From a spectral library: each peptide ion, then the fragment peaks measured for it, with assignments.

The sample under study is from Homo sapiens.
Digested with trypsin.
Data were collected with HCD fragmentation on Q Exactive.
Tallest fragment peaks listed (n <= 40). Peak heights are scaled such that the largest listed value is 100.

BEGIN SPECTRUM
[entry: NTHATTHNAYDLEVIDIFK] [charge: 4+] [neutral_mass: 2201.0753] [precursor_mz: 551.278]
Ion m/z, relative abundance, Ion
102.055, 34, imm(E)
110.071, 19, imm(H)
120.081, 22, imm(F)
129.102, 20, y1-H2O+
130.086, 8, y1-NH3+
136.076, 16, imm(Y)
147.113, 21, y1+
183.113, 6, 
185.165, 12, 
201.123, 20, internal DL-CO
215.139, 8, internal LE-CO
229.118, 20, internal DL
243.134, 7, internal LE
294.181, 39, y2+
328.186, 15, internal VID
342.202, 10, internal LEV
353.155, 7, b3+
367.172, 8, 
382.178, 7, b7++
407.265, 17, y3+
430.752, 12, 
439.198, 26, b8++
466.207, 6, b9-NH3++
474.717, 32, b9++
506.217, 21, 
522.292, 38, y4+
542.250, 8, 
556.250, 7, b10++
604.757, 8, b11-H2O++
605.252, 20, b11-NH3++
613.762, 100, b11++
635.376, 37, y5+
670.304, 11, b12++
692.409, 6, 
734.444, 26, y6+
734.823, 8, b13++
860.499, 11, 
863.483, 6, y7+
874.360, 8, 
1226.514, 6, b11+
END SPECTRUM
Match probability: 0.99